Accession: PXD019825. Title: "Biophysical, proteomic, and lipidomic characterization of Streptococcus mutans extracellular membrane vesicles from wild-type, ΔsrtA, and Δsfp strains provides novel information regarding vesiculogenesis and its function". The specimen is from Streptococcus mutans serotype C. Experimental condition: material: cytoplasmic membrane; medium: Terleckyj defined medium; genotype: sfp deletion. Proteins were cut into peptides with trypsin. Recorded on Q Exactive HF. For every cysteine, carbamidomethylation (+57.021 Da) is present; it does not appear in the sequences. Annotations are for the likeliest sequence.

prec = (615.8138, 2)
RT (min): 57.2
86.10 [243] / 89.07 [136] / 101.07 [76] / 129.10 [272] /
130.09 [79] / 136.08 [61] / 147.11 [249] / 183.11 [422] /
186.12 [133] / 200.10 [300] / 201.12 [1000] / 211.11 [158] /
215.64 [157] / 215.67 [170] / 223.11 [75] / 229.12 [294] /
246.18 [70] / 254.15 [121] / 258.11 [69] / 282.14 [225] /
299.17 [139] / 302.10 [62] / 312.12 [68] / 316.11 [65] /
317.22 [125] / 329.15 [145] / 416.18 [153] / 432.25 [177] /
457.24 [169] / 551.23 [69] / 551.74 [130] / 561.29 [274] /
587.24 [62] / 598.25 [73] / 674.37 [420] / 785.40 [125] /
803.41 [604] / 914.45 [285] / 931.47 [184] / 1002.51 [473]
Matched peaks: 147.11 [y1 +K] | 246.18 [y2 +V] | 317.22 [y3 +A] | 432.25 [y4 +D] | 561.29 [y5 +E] | 674.37 [y6 +I] | 803.41 [y7 +E] | 931.47 [y8 +Q] | 1002.51 [y9 +A] | 229.12 [b2 +EV] | 129.10 [y1-H2O] | 130.09 [y1-NH3] | 785.40 [y7-H2O] | 914.45 [y8-NH3] | 457.24 [y8-H2O++] | 211.11 [b2-H2O] | 282.14 [b3-H2O] | 201.12 [a2] | 200.10 [int. AQ] | 258.11 [int. QE] | 299.17 [int. VAQ] | 316.11 [int. EDA] | 329.15 [int. AQE] | 86.10 [immonium L/I] | 101.07 [immonium Q]
Peptide: EVAQEIEDAVK [firm, 99%]
Chemical formula: C52H87N13O21
Theoretical neutral mass: 1229.6139 Da
Precursor mass error: -0.7 ppm
Bonds covered: 9 of 10
Protein's organism: Streptococcus mutans
Stretches of unproven order: E1-V2